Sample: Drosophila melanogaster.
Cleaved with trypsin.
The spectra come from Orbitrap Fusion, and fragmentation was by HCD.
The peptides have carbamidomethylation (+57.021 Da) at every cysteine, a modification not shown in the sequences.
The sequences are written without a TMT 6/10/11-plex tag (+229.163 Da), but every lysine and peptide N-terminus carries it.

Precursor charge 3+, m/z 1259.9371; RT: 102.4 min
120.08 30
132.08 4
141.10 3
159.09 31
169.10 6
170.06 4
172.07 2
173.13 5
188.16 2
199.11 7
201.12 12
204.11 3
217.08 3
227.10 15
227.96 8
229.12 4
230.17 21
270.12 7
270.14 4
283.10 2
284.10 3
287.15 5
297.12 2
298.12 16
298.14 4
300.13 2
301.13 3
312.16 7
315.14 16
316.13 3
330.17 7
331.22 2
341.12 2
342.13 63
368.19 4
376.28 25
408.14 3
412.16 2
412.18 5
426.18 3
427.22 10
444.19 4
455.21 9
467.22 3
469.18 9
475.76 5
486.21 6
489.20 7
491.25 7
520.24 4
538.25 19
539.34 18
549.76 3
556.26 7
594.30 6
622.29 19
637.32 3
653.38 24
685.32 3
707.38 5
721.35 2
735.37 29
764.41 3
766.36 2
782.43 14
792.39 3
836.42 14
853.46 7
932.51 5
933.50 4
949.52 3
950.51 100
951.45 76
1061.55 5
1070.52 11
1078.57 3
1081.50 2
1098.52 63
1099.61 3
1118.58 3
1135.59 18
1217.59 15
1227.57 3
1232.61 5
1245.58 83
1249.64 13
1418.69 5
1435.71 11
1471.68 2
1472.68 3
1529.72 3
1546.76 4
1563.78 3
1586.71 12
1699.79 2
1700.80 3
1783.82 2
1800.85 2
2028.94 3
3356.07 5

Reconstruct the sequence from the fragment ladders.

The neutral mass is 3776.789 Da for the 3+ precursor at m/z 1259.9371.

y ladder, read from the C-terminal end, beginning with water plus a proton (19.018):
y1 376.28: +357.26 = K(+229.16)
y2 539.34: +163.06 = Y
y3 653.38: +114.04 = N
y4 782.43: +129.05 = E
y5 853.46: +71.03 = A
y6 950.51: +97.05 = P
y7 1078.57: +128.06 = Q
y8 1135.59: +57.02 = G
y9 1249.64: +114.05 = N
y10 1435.71: +186.07 = W
y11 1563.78: +128.07 = Q
Subtracting the last y ion from MH+: 2214.02 = an unresolved gap

The b series goes from the N-terminus, and its starting value is a proton (1.007):
b1 331.22: +330.21 = T with the terminal +229.16
b2 491.25: +160.03 = C(+57.02)
b3 622.29: +131.04 = M
b4 735.37: +113.08 = L/I
b5 836.42: +101.05 = T
b6 951.45: +115.03 = D
b7 1098.52: +147.07 = F
b8 1245.58: +147.06 = F
b10 1471.68: +226.10 = maybe E + P; order not shown
b11 1586.71: +115.03 = D
b12 1699.79: +113.08 = L/I
b13 1800.85: +101.06 = T
b15 2028.94: +228.09 = maybe M + P, or N + N; order not shown

b 2028.94 plus y 1563.78 differs from the neutral mass plus two protons by 186.08 = W

Sequence with mass gaps: TCMLTDFF[226.10 Da]DLT[228.09 Da]WQWNGQPAENYK. Read L as L or I.

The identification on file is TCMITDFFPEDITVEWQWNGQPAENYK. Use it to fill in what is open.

PE accounts for the 226.10 gap (calc. 226.095).
VE accounts for the 228.09 gap (calc. 228.111).
Peptide mass: 3776.790 Da (calculated).

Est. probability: 0.99
What each peak is: 376.28 y_1 +K; 539.34 y_2 +Y; 653.38 y_3 +N; 782.43 y_4 +E; 853.46 y_5 +A; 950.51 y_6 +P; 475.76 y_6++; 1078.57 y_7 +Q; 1135.59 y_8 +G; 1249.64 y_9 +N; 1435.71 y_10 +W; 1563.78 y_11 +Q; 331.22 b_1 +T; 491.25 b_2 +C; 622.29 b_3 +M; 735.37 b_4 +I; 836.42 b_5 +T; 951.45 b_6 +D; 1098.52 b_7 +F; 1245.58 b_8 +F; 1471.68 b_10 +PE; 1586.71 b_11 +D; 1699.79 b_12 +I; 1800.85 b_13 +T; 2028.94 b_15 +VE; 764.41 y_4-H2O; 932.51 y_6-H2O; 1061.55 y_7-NH3; 1118.58 y_8-NH3; 1232.61 y_9-NH3; 1418.69 y_10-NH3; 1546.76 y_11-NH3; 1227.57 b_8-H2O; 594.30 a_3; 707.38 a_4; 1070.52 a_7; 1217.59 a_8; 141.10 int PA-CO; 169.10 int PA; 172.07 int NG; 173.13 int TV-CO; 199.11 int PE-CO; 201.12 int TV; 217.08 int TD; 227.10 int PE; 229.12 int DI; 287.15 int WQ-CO; 298.12 int EW-H2O; 298.14 int PAE; 300.13 int NGQ; 301.13 int WN; 312.16 int ITD-H2O; 315.14 int WQ; 316.13 int EW; 330.17 int ITD; 342.13 int PED; 412.18 int PAEN; 426.18 int EWQ-H2O; 444.19 int EWQ; 455.21 int PEDI; 486.21 int QWNG; 489.20 int FPED; 556.26 int PEDIT; 120.08 immonium F; 159.09 immonium W; 230.17 intact tag; 1472.68 b_10 isotope; 1700.80 b_12 isotope